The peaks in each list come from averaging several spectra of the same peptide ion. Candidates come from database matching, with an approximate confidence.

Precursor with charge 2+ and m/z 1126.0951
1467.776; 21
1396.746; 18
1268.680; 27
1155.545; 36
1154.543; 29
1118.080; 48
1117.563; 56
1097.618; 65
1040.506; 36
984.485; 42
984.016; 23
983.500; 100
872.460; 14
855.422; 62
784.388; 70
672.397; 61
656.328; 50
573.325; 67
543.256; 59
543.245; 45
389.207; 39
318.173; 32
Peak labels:
| m/z | ion |
|---|---|
| 318.17 | y3+ +GNK |
| 389.21 | y4+ +A |
| 573.33 | y6+ +AL |
| 672.40 | y7+ +V |
| 1097.62 | y11+ |
| 1268.68 | y13+ +GN |
| 1396.75 | y14+ +Q |
| 1467.78 | y15+ +A |
| 543.26 | b4+ |
| 656.33 | b5+ +L |
| 784.39 | b6+ +Q |
| 855.42 | b7+ +A |
| 983.50 | b8+ +Q |
| 1040.51 | b9+ +G |
| 1154.54 | b10+ +N |
| 1117.56 | p-NH3++ |
| 1118.08 | p-NH3++ 13C |
| 1155.55 | b10+ 13C |
Best hit: WVQELQAQGNPNTIVALAGNK (99%)
Theoretical neutral mass: 2250.1757 Da
Matched intensity: 88%
Cleavages seen: 11 of 20

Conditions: The sample was prepared from Zea mays. Fragmentation = CID.